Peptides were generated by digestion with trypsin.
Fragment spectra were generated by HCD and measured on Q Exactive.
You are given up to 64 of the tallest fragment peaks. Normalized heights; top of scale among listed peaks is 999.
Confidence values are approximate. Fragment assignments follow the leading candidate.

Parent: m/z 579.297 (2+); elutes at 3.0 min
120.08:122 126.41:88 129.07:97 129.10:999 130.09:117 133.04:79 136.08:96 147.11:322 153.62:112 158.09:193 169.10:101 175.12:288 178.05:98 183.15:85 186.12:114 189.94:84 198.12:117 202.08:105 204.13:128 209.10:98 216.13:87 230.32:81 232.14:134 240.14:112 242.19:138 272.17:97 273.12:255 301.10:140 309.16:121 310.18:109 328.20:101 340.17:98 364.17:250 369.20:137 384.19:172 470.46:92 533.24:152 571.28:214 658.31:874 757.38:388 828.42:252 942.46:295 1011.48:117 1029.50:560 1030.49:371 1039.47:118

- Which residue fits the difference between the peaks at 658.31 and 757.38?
  Gap: 99.07 | Match: valine (V) | Residue mass: 99.07

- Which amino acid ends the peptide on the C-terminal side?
  Arginine, symbol R.

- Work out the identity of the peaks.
  y1 175.12; y2 232.14; y3 369.20; y5 571.28; y6 658.31; y7 757.38; y8 828.42; y9 942.46; y10 1029.50; b2 216.13; y1-NH3 158.09; y10-H2O 1011.48; b2-H2O 198.12; b4-NH3 384.19; internal SN 202.08; internal SNA 273.12

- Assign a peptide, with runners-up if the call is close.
  KSNAVSAMHGR
Est. probability: 0.99

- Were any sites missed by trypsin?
  The missed-cleavage count is 1, with no cut after K1.

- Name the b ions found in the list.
  b2.

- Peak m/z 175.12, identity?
  That's y1 at m/z 175.12, in other words the last residue (R), charge 1+.

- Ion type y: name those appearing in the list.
  y1, y2, y3, y5, y6, y7, y8, y9 and y10.